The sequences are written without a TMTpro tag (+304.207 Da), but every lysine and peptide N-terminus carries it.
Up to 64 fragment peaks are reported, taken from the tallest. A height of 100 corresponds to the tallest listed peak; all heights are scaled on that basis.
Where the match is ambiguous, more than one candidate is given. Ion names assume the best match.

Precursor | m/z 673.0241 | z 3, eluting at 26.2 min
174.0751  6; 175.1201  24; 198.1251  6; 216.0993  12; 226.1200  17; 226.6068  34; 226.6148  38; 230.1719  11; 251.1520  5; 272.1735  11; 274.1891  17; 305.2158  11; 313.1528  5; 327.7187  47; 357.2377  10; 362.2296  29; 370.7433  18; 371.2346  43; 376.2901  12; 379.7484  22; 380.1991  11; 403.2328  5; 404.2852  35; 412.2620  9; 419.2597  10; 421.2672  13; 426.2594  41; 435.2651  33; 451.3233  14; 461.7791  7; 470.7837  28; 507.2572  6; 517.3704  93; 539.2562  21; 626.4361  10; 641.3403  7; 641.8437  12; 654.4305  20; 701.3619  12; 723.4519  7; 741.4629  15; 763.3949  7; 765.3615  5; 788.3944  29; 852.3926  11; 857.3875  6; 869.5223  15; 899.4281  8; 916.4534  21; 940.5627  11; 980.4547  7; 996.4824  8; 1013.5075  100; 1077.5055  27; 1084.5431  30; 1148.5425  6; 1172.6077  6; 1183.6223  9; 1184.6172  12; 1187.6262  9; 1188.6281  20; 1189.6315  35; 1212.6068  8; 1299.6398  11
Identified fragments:
mz,ion
1013.5075,y(9)-CH4SO
517.3704,b(2)
327.7187,b(3)^2+
371.2346,b(4)^2+
426.2594,b(5)-H2O^2+
404.2852,b(1)
435.2651,b(5)^2+
1084.5431,y(10)-CH4SO
788.3944,y(7)-CH4SO
362.2296,b(4)-H2O^2+
470.7837,b(6)^2+
1077.5055,y(9)
175.1201,y(1)
539.2562,y(9)^2+
916.4534,y(8)-CH4SO
654.4305,b(3)
274.1891,y(2)
226.1200,internal PQ
741.4629,b(4)
869.5223,b(5)
216.0993,internal SQ
376.2901,a(1)
701.3619,y(6)-CH4SO
940.5627,b(6)
852.3926,y(7)
1299.6398,y(12)-CH4SO
305.2158,intact tag
626.4361,a(3)
1212.6068,y(11)-CH4SO
723.4519,b(4)-H2O
461.7791,b(6)-H2O^2+
980.4547,y(8)
1148.5425,y(10)
507.2572,y(9)-CH4SO^2+
198.1251,internal PQ-CO
251.1520,internal LH
313.1528,internal PQS
403.2328,y(3)
765.3615,y(6)
Top candidate: VLHSQAPQSSM(ox)QEVR (almost certain)
Modified residues: oxidation on M11
Molecular formula: C78[13C]7H142N24[15N]2O28S
Calculated monoisotopic mass: 2016.0383 Da
Error: +6.0 ppm
Share of listed intensity explained: 71%
Cleavages seen: 12 of 14
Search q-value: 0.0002
Protein match: AarF domain-containing protein kinase 1 (Adck1, Q9D0L4)
Residues: 117-131
Order not fixed by the main ion series: S10-Q12

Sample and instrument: The sample material stems from Mus musculus. Proteolysis was carried out with trypsin. Recorded with HCD fragmentation (instrument: Orbitrap Exploris 480).